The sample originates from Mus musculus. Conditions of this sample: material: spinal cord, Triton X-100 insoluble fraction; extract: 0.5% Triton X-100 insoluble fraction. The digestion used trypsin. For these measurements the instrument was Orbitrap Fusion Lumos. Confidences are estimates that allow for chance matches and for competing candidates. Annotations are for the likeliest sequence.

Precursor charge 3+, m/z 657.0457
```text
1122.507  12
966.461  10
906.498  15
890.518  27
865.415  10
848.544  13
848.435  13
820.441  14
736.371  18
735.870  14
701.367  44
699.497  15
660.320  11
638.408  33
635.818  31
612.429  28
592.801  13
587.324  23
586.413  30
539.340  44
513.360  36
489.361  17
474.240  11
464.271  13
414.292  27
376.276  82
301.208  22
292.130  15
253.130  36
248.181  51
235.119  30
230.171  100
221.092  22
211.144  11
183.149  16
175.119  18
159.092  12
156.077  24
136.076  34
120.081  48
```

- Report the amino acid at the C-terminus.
  Lysine, i.e. K.

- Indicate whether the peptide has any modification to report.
  Yes, specifically a TMT 6/10/11-plex tag on the N-terminus and a TMT 6/10/11-plex tag on K12.

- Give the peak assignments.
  {"imm W": 159.09, "tag ion": 230.17, "y1": 376.28, "b2": 474.24, "y2": 489.36, "y3": 586.41, "b8++": 635.82, "b3": 660.32, "y4": 699.50}

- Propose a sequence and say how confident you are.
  {"[TMT6plex]-DEWLRPEDLPIK[TMT6plex]": 0.99}

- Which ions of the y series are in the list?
  y1, y2, y3 and y4.

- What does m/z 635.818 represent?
  Ion: b8++. m/z: 635.818. Corresponds to the first 8 residues (DEWLRPED), charge 2+.